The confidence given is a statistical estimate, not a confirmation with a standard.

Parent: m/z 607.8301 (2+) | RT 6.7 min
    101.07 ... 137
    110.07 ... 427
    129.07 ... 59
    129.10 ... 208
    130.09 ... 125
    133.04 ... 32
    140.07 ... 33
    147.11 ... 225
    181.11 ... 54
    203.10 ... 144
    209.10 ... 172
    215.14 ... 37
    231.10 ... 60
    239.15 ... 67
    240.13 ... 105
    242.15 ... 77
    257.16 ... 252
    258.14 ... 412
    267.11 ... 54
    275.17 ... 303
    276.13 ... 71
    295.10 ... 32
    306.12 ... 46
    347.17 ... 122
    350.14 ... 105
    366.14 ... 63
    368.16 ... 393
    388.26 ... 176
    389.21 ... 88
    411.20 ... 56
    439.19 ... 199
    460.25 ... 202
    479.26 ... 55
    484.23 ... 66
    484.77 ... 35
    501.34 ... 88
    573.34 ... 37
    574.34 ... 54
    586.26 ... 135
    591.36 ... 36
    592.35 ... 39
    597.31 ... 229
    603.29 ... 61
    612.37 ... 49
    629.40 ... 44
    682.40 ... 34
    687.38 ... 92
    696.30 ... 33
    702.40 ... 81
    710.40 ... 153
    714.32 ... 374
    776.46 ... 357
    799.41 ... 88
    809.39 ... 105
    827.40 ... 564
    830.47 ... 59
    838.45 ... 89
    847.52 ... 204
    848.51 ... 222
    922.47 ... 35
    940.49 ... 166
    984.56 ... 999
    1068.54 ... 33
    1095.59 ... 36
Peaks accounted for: 147.11 [y(1)+], 275.17 [y(2)+], 388.26 [y(3)+], 501.34 [y(4)+], 629.40 [y(5)+], 776.46 [y(6)+], 984.56 [y(8)+], 231.10 [b(2)+], 368.16 [b(3)+], 439.19 [b(4)+], 586.26 [b(5)+], 714.32 [b(6)+], 827.40 [b(7)+], 940.49 [b(8)+], 1068.54 [b(9)+], 129.10 [y(1)-H2O+], 130.09 [y(1)-NH3+], 257.16 [y(2)-H2O+], 258.14 [y(2)-NH3+], 612.37 [y(5)-NH3+], 830.47 [y(7)-NH3+], 1095.59 [y(9)-H2O+], 350.14 [b(3)-H2O+], 696.30 [b(6)-H2O+], 809.39 [b(7)-H2O+], 922.47 [b(8)-H2O+], 203.10 [a(2)+], 411.20 [a(4)+], 799.41 [a(7)+], 181.11 [internal HA-CO], 209.10 [internal HA], 242.15 [internal QL], 267.11 [internal EH], 276.13 [internal FQ], 347.17 [internal AFQ], 460.25 [internal AFQL], 484.23 [internal HAFQ], 101.07 [immonium Q], 110.07 [immonium H]
Suggested sequence: TEHAFQLIQK - 99%
Mods: none
Theoretical neutral mass: 1213.6455 Da
Precursor mass error: +0.1 ppm
Bond coverage: 8 of 9
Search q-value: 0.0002

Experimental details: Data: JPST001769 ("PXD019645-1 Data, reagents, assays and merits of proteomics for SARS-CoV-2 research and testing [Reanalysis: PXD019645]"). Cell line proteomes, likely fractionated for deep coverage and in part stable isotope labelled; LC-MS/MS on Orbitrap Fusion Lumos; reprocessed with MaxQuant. The digestion used trypsin. Acquired on Orbitrap Fusion Lumos.